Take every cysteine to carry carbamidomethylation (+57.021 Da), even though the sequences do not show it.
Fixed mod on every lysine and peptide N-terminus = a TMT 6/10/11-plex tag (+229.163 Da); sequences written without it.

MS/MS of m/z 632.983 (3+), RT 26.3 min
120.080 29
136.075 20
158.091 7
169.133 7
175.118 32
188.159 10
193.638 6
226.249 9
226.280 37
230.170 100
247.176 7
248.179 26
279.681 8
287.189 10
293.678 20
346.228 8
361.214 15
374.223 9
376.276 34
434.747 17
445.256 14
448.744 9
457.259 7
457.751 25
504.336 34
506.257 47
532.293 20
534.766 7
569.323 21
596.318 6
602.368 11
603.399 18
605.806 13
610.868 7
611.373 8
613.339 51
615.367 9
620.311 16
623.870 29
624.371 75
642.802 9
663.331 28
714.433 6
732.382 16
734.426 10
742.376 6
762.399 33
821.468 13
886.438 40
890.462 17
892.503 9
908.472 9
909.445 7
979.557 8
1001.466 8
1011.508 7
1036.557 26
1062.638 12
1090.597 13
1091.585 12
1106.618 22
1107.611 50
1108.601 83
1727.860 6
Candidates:
  RAEYFDGSEPVQNR 99%
Elemental formula: C79[13C]4H126N23[15N]O27 | Theoretical neutral mass: 1895.9329 Da | Bonds covered: 8 of 13 | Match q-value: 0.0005 | Taxon: Homo sapiens | Precursor neutral mass: 1895.927 Da | Order not fixed by the main ion series: A2-E3, Y4-F5, P10-N13
What each peak is: 120.08 = Imm-F; 136.08 = Imm-Y; 158.09 = y1-NH3+; 175.12 = y1+; 193.64 = b1++; 230.17 = intact tag; 293.68 = b3++; 448.74 = b5++; 506.26 = b6++; 534.77 = b7++; 569.32 = b3-NH3+; 596.32 = y5-NH3+; 613.34 = y5+; 642.80 = b9++; 732.38 = b4-NH3+; 742.38 = y6+; 886.44 = y8+; 1001.47 = y9+; 1011.51 = b6+

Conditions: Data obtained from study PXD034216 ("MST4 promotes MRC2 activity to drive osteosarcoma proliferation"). The specimen is from Homo sapiens. Conditions of this sample: strain: SaOS-2; material: osteosarcoma cells; tmt mix: MST4 overexpression and empty vector control, three replicates each. The sample was digested using trypsin. Which instrument and fragmentation? Orbitrap Fusion and HCD.